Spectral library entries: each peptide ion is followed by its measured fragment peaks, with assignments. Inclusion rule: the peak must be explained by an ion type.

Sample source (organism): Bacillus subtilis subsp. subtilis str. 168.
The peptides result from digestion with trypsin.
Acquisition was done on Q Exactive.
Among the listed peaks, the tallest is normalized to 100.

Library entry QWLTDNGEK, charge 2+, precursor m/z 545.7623
129.10|100 (y1-H2O)
130.09|40 (y1-NH3)
147.11|65 (y1)
159.09|16 (immonium W)
187.14|37 (LT-CO internal)
215.14|14 (LT internal)
258.15|25 (y2-H2O)
276.15|11 (y2)
287.15|27 (a2)
297.13|35 (b2-H2O)
298.12|17 (b2-NH3)
333.18|25 (y3)
430.19|11 (y4-NH3)
447.22|32 (y4)
562.25|29 (y5)
626.29|11 (b5-H2O)
663.30|91 (y6)
758.36|16 (b6)
776.38|66 (y7)
Posterior probability: 99%

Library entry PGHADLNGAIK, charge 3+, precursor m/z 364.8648
110.07|81 (immonium H)
129.10|75 (y1-H2O)
130.09|83 (y1-NH3)
147.11|100 (y1)
157.13|15 (AI-CO internal)
167.09|12 (GH-CO internal)
185.13|12 (AI internal)
195.09|22 (GH internal)
239.61|60 (b5²⁺)
243.11|24 (NGA internal)
260.20|32 (y2)
292.14|50 (b3)
324.13|9 (HAD internal)
331.23|9 (y3)
363.18|14 (b4)
381.15|18 (GHAD internal)
388.26|38 (y4)
460.19|15 (b5-H2O)
478.21|76 (b5)
485.27|13 (y5-NH3)
502.30|14 (y5)
Posterior probability: 99%